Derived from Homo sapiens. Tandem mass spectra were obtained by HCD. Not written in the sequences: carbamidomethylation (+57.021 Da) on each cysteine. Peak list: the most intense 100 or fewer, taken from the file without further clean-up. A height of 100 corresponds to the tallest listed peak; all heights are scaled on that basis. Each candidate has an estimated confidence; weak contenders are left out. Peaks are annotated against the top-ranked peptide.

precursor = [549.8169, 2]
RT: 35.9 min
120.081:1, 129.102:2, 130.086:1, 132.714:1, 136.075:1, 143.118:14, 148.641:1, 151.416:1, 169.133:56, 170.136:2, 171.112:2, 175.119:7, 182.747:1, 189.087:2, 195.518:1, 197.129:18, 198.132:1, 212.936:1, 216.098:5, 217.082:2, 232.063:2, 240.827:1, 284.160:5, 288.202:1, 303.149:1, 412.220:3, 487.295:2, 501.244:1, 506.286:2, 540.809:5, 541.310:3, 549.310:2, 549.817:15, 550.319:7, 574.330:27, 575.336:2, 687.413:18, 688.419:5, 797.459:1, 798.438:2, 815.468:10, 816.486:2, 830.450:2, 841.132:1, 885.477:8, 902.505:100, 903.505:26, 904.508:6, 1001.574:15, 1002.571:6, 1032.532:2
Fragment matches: {"169.133": "a2+", "170.136": "a2+ isotope", "175.119": "y1+", "197.129": "b2+", "198.132": "b2+ isotope", "216.098": "internal SQ", "284.160": "b3+", "288.202": "y2+", "412.220": "b4+", "487.295": "y4+", "540.809": "precursor-H2O++", "541.310": "precursor-H2O++ isotope", "549.817": "precursor++", "550.319": "precursor++ isotope", "574.330": "y5+", "575.336": "y5+ isotope", "687.413": "y6+", "688.419": "y6+ isotope", "797.459": "y7-H2O+", "798.438": "y7-NH3+", "815.468": "y7+", "885.477": "y8-NH3+", "902.505": "y8+", "903.505": "y8+ isotope", "904.508": "y8+ 2nd isotope", "1001.574": "y9+", "1002.571": "y9+ isotope"}
Putative IDs:
#1 PVSQLSQAIR - 0.99
Elemental formula: C47H83N15O15 | Theoretical neutral mass: 1097.6193 Da | Precursor error: -0.1 ppm | From protein: Centrosomal protein of 170 kDa protein B (CEP170B, Q9Y4F5) | Residues: 1439-1448 | Stretches of unproven order: Q7-A8